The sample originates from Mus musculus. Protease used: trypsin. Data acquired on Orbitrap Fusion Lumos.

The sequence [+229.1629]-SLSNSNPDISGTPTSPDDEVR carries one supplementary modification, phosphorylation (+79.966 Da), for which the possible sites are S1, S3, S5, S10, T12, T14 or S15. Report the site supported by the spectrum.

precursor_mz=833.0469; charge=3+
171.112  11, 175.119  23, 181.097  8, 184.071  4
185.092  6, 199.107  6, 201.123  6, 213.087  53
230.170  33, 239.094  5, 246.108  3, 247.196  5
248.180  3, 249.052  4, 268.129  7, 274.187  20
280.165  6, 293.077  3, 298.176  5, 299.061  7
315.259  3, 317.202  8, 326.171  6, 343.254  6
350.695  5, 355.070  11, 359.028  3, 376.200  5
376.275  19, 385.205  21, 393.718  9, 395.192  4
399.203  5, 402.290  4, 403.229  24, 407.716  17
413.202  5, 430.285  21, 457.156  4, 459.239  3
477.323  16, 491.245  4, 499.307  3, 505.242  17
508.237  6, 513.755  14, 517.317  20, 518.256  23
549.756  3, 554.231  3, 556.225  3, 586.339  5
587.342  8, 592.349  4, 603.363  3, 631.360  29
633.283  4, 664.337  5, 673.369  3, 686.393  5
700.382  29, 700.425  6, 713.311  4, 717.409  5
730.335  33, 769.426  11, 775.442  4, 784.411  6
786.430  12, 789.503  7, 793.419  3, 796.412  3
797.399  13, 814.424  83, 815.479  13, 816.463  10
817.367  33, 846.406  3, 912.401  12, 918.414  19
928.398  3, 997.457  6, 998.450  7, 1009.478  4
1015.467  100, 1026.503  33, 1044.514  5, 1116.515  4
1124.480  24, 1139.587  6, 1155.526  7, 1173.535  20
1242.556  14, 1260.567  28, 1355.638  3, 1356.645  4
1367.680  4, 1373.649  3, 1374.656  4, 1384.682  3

The location is S5: [+229.1629]-SLSNS[+79.9663]NPDISGTPTSPDDEVR. The evidence from b3 at 517.317 and b4 at 631.360 fits S5 and not S3. Fits S5, not S1: b2 at 430.285, b3 at 517.317 and b4 at 631.360. Checked against b6 at 912.401, b8 at 1124.480 and y12 at 1260.567: S5 fits, no fit for S10.

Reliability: very high
Fragment annotation: [(171.112, "int TP-CO"), (175.119, "y1"), (181.097, "int TP-H2O"), (185.092, "int SP"), (199.107, "int TP"), (201.123, "int LS"), (213.087, "int PD"), (230.170, "intact tag"), (246.108, "int SGT"), (274.187, "y2"), (317.202, "b1"), (326.171, "int PDI"), (402.290, "a2"), (403.229, "y3"), (413.202, "int PDIS"), (430.285, "b2"), (457.156, "int PDDE"), (499.307, "b3-H2O"), (508.237, "y9²⁺"), (517.317, "b3"), (518.256, "y4"), (549.756, "y10-H2O²⁺"), (556.225, "int PDDEV"), (603.363, "a4"), (631.360, "b4"), (633.283, "y5"), (700.382, "b5-H3PO4"), (713.311, "y6-NH3"), (730.335, "y6"), (814.424, "b6-H3PO4"), (817.367, "y7"), (912.401, "b6"), (918.414, "y8"), (997.457, "y9-H2O"), (998.450, "y9-NH3"), (1015.467, "y9"), (1026.503, "b8-H3PO4"), (1116.515, "y10"), (1124.480, "b8"), (1139.587, "b9-H3PO4"), (1155.526, "y11-H2O"), (1173.535, "y11"), (1242.556, "y12-H2O"), (1260.567, "y12"), (1355.638, "y13-H2O"), (1356.645, "y13-H2O iso1"), (1373.649, "y13"), (1374.656, "y13 iso1"), (1384.682, "b12-H3PO4")]